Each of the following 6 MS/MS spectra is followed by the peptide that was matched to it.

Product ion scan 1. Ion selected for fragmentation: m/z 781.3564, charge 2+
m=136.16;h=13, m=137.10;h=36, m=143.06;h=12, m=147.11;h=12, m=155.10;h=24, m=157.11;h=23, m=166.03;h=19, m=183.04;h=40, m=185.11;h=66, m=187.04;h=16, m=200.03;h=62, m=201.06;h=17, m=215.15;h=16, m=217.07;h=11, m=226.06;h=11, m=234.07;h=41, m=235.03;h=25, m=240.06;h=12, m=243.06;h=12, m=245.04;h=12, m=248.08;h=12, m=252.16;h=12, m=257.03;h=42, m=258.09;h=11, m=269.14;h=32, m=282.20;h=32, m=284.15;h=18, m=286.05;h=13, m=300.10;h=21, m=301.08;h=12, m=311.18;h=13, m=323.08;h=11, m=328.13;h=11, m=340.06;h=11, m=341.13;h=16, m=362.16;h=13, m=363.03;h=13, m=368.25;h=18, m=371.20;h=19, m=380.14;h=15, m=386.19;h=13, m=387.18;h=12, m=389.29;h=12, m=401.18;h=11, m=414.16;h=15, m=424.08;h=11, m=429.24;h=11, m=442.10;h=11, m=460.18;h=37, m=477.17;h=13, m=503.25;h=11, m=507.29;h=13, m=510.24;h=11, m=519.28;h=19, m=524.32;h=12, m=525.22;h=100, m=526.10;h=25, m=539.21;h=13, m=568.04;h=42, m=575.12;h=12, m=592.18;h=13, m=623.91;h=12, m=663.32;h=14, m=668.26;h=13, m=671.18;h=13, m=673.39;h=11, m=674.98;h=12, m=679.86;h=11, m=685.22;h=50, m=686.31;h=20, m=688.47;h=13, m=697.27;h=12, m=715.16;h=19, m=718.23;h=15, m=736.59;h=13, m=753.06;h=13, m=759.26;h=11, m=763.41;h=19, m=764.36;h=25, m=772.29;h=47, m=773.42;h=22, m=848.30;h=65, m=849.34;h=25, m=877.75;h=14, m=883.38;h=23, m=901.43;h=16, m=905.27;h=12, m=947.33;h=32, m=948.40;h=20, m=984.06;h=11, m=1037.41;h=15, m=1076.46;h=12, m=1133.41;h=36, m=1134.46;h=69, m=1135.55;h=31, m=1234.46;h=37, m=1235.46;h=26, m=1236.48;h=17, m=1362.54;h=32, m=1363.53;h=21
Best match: AQGATGEVYC[+57.0215]PSGEK[+8.0142]
Conf.: 0.99
Not ruled out: none
Matched intensity: 47%; Measured neutral mass: 1560.698 Da
Marked peaks: 137.10 = y1-H2O | 155.10 = y1 | 183.04 = b2-NH3 | 200.03 = b2 | 240.06 = b3-NH3 | 257.03 = b3 | 284.15 = y2 | 300.10 = a4 | 323.08 = y3-H2O | 328.13 = b4 | 341.13 = y3 | 401.18 = a5 | 429.24 = b5 | 525.22 = y5 | 526.10 = y5 M+1 | 685.22 = y6 | 686.31 = y6 M+1 | 697.27 = b8-NH3 | 772.29 = precursor-H2O^2 | 848.30 = y7 | 849.34 = y7 M+1 | 947.33 = y8 | 948.40 = y8 M+1 | 1037.41 = b10 | 1076.46 = y9 | 1133.41 = y10 | 1134.46 = b11 | 1135.55 = b11 M+1 | 1234.46 = y11 | 1235.46 = y11 M+1 | 1362.54 = y13 | 1363.53 = y13 M+1

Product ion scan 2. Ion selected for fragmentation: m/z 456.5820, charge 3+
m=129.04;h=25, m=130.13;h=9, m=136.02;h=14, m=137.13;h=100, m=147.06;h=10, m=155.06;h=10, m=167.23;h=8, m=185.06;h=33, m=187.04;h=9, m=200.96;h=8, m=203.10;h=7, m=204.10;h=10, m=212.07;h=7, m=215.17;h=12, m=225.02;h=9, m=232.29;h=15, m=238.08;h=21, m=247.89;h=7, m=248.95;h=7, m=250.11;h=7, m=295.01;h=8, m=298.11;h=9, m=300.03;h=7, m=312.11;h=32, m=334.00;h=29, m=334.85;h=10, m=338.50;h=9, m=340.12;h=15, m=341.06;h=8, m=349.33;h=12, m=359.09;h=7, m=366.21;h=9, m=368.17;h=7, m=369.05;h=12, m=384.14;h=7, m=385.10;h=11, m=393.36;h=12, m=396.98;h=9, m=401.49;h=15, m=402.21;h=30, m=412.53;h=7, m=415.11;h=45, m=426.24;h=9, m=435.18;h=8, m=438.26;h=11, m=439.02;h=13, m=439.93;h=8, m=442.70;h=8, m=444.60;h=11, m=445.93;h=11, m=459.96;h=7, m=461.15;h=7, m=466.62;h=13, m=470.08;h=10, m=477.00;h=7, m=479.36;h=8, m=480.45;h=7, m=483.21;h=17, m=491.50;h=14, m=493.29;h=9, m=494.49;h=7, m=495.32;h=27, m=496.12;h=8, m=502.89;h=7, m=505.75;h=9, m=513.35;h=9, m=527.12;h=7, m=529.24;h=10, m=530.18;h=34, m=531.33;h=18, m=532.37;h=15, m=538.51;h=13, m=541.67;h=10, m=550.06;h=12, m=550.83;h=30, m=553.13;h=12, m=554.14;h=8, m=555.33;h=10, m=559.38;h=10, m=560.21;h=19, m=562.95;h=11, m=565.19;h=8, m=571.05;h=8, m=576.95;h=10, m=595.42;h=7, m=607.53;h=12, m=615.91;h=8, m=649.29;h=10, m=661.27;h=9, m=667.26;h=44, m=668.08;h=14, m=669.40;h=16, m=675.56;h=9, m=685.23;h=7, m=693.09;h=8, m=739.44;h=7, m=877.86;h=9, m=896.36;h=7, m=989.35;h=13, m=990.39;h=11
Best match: K[+8.0142]IEGEK[+8.0142]HDMVR[+10.0083]
Conf.: 0.99
Not ruled out: none
Matched intensity: 25%; Measured neutral mass: 1366.724 Da
Marked peaks: 185.06 = y1 | 250.11 = b2 | 402.21 = y6^2 | 415.11 = y3 | 466.62 = y7^2 | 495.32 = y8^2 | 530.18 = y4 | 550.83 = y9-H2O^2 | 560.21 = y9^2 | 565.19 = b5 | 667.26 = y5 | 668.08 = y5 M+1 | 989.35 = y8 | 990.39 = y8 M+1

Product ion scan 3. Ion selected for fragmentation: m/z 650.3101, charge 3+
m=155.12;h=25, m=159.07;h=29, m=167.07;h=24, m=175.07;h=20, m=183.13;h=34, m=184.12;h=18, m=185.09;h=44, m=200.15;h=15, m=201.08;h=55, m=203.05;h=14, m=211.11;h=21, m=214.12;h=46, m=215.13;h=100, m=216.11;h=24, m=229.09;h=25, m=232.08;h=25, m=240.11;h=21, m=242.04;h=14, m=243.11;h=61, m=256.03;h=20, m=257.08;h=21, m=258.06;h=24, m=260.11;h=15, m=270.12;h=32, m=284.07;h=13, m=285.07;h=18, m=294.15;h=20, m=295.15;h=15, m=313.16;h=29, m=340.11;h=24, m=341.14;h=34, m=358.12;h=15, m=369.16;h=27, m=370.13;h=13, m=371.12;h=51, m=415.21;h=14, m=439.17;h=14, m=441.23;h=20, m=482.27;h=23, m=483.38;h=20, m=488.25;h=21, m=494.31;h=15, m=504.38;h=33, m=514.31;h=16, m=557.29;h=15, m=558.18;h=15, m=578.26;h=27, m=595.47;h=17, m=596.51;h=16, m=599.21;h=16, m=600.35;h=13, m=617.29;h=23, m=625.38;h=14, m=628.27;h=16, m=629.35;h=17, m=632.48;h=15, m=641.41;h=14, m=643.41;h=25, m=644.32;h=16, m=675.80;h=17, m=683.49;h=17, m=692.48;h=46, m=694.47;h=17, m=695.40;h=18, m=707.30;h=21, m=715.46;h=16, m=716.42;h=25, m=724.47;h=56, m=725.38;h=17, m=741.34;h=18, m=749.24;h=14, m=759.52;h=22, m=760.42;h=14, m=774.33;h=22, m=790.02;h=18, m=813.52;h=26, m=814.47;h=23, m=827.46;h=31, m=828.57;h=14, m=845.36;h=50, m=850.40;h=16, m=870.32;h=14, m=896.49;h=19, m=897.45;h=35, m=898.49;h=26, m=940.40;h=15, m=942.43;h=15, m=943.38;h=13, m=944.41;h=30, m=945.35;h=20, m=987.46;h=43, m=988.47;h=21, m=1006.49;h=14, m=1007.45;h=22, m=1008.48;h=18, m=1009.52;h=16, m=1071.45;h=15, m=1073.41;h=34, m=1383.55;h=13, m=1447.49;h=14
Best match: LEQMPSKEDAIEHFM[+15.9949]K
Conf.: 0.99
Not ruled out: none
Matched intensity: 19%; Measured neutral mass: 1947.908 Da
Marked peaks: 215.13 = a2 | 243.11 = b2 | 294.15 = y2 | 371.12 = b3 | 441.23 = y3 | 578.26 = y4 | 599.21 = b5 | 632.48 = y10^2 | 675.80 = y11^2 | 707.30 = y5 | 724.47 = y12^2 | 790.02 = y13^2 | 1006.49 = y8 | 1447.49 = y12

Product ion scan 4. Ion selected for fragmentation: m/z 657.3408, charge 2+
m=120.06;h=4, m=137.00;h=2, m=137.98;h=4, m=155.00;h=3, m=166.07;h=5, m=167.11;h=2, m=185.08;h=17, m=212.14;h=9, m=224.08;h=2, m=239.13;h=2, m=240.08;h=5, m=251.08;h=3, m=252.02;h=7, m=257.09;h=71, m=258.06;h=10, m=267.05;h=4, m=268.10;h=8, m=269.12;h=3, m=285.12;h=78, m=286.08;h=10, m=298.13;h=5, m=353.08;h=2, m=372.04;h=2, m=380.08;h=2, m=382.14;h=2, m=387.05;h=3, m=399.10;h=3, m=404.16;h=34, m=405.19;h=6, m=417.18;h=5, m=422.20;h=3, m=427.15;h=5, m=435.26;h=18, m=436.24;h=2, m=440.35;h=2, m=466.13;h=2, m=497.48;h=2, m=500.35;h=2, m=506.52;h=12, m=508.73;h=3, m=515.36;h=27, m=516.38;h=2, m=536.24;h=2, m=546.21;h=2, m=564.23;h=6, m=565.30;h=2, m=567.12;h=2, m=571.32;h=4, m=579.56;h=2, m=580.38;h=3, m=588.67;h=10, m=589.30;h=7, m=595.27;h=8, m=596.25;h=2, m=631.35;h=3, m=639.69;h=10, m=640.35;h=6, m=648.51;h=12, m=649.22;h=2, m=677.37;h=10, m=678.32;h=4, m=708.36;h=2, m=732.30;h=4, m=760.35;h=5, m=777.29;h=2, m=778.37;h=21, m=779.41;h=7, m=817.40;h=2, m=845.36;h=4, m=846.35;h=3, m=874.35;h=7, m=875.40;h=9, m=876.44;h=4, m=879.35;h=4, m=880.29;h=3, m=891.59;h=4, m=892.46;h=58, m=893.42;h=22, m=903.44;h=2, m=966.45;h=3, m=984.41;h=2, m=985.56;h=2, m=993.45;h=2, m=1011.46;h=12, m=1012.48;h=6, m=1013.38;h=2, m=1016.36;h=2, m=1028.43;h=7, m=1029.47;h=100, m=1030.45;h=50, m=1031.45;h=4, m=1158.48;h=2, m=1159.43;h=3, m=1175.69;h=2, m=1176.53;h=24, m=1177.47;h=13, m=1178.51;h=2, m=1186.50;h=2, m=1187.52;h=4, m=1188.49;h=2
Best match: HFHNTLEHLR[+10.0083]
Conf.: 0.99
Not ruled out: none
Matched intensity: 75%; Measured neutral mass: 1312.667 Da
Marked peaks: 120.06 = imm. F | 185.08 = y1 | 257.09 = a2 | 267.05 = b2-H2O | 268.10 = b2-NH3 | 285.12 = b2 | 298.13 = y2 | 404.16 = b3-H2O | 405.19 = b3-H2O M+1 | 417.18 = y3-H2O | 422.20 = b3 | 435.26 = y3 | 436.24 = y3 M+1 | 515.36 = y8^2 | 536.24 = b4 | 546.21 = y4-H2O | 564.23 = y4 | 565.30 = y4 M+1 | 588.67 = y9^2 | 648.51 = precursor-H2O^2 | 677.37 = y5 | 678.32 = y5 M+1 | 732.30 = b6-H2O | 760.35 = y6-H2O | 778.37 = y6 | 779.41 = y6 M+1 | 874.35 = y7-H2O | 875.40 = y7-NH3 | 876.44 = y7-NH3 M+1 | 879.35 = b7 | 880.29 = b7 M+1 | 892.46 = y7 | 893.42 = y7 M+1 | 1011.46 = y8-H2O | 1016.36 = b8 | 1029.47 = y8 | 1030.45 = y8 M+1 | 1158.48 = y9-H2O | 1176.53 = y9 | 1177.47 = y9 M+1

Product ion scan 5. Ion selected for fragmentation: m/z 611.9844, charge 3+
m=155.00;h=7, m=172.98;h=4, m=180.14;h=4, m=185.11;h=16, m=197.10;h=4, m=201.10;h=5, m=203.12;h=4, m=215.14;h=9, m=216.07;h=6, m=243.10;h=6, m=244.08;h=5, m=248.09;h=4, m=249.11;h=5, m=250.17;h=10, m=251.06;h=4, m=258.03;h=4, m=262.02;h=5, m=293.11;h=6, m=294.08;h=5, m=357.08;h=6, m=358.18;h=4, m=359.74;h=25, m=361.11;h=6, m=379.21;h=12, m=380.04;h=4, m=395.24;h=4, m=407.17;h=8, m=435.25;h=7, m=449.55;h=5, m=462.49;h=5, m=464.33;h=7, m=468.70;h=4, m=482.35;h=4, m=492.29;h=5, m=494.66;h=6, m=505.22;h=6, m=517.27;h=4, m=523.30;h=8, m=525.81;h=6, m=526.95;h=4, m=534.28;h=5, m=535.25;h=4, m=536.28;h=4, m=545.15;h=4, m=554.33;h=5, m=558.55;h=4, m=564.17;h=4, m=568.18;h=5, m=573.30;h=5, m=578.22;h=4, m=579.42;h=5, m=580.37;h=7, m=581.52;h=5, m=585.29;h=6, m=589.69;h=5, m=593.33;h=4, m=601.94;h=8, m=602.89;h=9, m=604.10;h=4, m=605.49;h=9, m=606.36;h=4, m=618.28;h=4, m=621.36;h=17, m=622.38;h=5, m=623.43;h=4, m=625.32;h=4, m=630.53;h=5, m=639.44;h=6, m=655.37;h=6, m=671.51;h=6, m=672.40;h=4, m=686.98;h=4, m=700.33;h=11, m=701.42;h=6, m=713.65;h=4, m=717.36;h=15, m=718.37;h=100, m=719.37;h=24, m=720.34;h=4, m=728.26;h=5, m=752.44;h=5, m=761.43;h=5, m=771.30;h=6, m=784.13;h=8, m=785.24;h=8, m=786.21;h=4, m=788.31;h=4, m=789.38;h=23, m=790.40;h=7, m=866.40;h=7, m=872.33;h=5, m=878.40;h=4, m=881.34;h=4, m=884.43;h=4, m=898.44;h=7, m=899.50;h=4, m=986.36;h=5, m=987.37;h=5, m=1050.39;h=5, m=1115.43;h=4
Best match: LK[+8.0142]EIYENM[+15.9949]APGENK[+8.0142]R[+10.0083]
Conf.: 0.99
Not ruled out: none
Matched intensity: 42%; Measured neutral mass: 1832.931 Da
Marked peaks: 185.11 = y1 | 250.17 = b2 | 359.74 = y6^2 | 379.21 = b3 | 380.04 = b3 M+1 | 395.24 = y7^2 | 435.25 = y3 | 468.70 = y8^2 | 492.29 = b4 | 523.30 = b8^2 | 621.36 = y5 | 622.38 = y5 M+1 | 655.37 = b5 | 700.33 = b12^2 or y6-H2O | 718.37 = y6 | 719.37 = y6 M+1 | 789.38 = y7 | 790.40 = y7 M+1 | 898.44 = b7 | 899.50 = b7 M+1 | 1050.39 = y9

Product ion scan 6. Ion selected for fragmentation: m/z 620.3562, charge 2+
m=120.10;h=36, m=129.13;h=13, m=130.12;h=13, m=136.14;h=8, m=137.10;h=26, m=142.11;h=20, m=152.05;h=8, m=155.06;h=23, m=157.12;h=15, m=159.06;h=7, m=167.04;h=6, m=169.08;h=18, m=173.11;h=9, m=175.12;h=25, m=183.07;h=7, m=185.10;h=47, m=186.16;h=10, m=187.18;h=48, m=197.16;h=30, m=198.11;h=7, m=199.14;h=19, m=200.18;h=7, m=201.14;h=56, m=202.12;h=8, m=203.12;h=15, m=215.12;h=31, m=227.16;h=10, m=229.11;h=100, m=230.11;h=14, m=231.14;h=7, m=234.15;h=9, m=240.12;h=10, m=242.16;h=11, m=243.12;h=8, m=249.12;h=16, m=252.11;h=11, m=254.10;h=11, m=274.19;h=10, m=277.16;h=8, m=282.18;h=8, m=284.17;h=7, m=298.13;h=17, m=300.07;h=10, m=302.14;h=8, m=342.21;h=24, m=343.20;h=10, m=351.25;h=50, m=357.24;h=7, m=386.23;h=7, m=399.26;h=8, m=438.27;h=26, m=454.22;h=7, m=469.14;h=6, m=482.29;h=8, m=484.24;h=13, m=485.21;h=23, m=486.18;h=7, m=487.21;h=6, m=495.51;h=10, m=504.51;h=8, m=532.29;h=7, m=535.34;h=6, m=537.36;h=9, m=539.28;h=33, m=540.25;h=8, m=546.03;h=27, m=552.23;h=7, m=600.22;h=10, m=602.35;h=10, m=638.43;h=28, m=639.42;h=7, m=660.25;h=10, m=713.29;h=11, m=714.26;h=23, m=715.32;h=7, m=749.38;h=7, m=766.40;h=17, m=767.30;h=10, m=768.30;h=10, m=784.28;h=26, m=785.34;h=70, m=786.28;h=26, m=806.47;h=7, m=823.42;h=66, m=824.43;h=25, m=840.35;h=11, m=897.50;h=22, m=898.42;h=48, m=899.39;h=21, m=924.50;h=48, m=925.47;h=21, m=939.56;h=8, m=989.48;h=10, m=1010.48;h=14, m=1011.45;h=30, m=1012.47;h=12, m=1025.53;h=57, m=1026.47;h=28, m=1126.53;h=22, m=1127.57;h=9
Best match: LTTTGQVTSPVK[+8.0142]
Conf.: 0.99
Not ruled out: none
Matched intensity: 42%; Measured neutral mass: 1238.698 Da
Marked peaks: 137.10 = y1-H2O | 155.06 = y1 | 187.18 = a2 | 197.16 = b2-H2O | 215.12 = b2 | 254.10 = y2 | 298.13 = b3-H2O | 351.25 = y3 | 399.26 = b4-H2O | 438.27 = y4 | 539.28 = y5 | 540.25 = y5 M+1 | 602.35 = b6 | 638.43 = y6 | 639.42 = y6 M+1 | 749.38 = y7-NH3 | 766.40 = y7 | 767.30 = y7 M+1 | 785.34 = b8-NH3 | 786.28 = b8-NH3 M+1 | 806.47 = y8-NH3 | 823.42 = y8 | 824.43 = y8 M+1 | 924.50 = y9 | 925.47 = y9 M+1 | 1025.53 = y10 | 1026.47 = y10 M+1 | 1126.53 = y11 | 1127.57 = y11 M+1

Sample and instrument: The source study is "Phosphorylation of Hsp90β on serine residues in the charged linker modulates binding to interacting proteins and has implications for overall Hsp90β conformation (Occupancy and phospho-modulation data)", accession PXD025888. This one is from Homo sapiens. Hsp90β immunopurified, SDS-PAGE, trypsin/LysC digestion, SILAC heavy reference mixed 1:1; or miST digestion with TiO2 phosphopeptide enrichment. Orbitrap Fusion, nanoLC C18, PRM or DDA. Acquisition instrument: Orbitrap Fusion. Low-resolution MS/MS; allow 0.5 m/z on fragment masses.